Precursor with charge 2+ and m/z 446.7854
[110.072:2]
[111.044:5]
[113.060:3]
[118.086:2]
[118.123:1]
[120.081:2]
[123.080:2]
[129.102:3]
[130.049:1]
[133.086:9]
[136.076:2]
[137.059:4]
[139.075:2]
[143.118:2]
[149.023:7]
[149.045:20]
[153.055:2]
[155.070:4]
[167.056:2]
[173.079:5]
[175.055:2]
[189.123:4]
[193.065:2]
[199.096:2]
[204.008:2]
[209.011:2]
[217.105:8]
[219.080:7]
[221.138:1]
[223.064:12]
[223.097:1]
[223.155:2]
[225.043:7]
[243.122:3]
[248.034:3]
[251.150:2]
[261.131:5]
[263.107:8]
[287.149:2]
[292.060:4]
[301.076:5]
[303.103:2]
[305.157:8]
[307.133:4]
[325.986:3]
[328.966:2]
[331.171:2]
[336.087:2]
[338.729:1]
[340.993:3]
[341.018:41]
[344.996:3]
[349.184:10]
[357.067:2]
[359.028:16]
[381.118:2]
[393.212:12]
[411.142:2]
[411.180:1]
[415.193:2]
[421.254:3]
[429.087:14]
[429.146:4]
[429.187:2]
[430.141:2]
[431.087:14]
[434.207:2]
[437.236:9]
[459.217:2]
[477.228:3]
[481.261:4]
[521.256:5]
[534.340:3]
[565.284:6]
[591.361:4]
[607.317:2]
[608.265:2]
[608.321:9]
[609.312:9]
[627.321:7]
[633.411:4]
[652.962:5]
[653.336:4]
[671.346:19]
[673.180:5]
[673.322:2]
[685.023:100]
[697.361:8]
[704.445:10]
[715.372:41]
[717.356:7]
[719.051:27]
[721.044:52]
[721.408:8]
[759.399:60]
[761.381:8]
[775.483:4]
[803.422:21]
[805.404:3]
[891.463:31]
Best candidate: ILHGLVAAV - 90%
Molecular formula: C42H73N11O10 | Precursor error: +2.3 ppm | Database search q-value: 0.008 | From protein: Integrator complex subunit 13 (INTS13, Q9NVM9)
Assigned peaks: 110.072 [imm(H)]; 118.086 [y1]; 189.123 [y2]; 421.254 [b4]; 534.340 [b5]; 633.411 [b6]; 704.445 [b7]; 775.483 [b8]

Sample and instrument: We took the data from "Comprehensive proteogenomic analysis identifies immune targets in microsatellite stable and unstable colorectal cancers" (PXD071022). Organism of origin: Homo sapiens. Protease digestion: not performed. Instrument = Orbitrap Ascend.